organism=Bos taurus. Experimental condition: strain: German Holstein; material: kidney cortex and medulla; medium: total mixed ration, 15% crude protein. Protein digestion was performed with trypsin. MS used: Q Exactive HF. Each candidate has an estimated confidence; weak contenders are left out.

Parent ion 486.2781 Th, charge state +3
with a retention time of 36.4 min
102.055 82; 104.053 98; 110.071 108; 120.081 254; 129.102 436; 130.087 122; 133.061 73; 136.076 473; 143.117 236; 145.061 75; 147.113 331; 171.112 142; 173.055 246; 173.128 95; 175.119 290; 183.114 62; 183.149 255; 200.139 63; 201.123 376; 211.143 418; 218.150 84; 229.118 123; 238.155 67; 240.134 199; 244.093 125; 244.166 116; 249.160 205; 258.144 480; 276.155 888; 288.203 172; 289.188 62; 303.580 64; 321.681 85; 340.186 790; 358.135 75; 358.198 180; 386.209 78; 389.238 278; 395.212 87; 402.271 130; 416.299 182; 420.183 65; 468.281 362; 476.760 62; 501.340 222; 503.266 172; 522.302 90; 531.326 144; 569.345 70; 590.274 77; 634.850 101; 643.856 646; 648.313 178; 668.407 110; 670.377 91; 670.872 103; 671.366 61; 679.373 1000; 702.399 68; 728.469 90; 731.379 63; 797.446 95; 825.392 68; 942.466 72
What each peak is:
mz,ion
175.119,y1
288.203,y2
416.299,y3
531.326,y4
395.212,y6++
643.856,y10++
679.373,y11++
171.112,b2
668.407,b6
797.446,b7
200.139,y3-NH3++
321.681,y5-H2O++
386.209,y6-H2O++
634.850,y10-H2O++
670.377,y11-H2O++
670.872,y11-NH3++
143.117,a2
102.055,imm. E
Best candidate: VALRLDEEDKLR (strong, 90%)
Mods: none
Formula: C62H109N19O21
Calculated mass: 1455.8045 Da
Precursor mass error: +5.4 ppm
Bonds covered: 8 of 11
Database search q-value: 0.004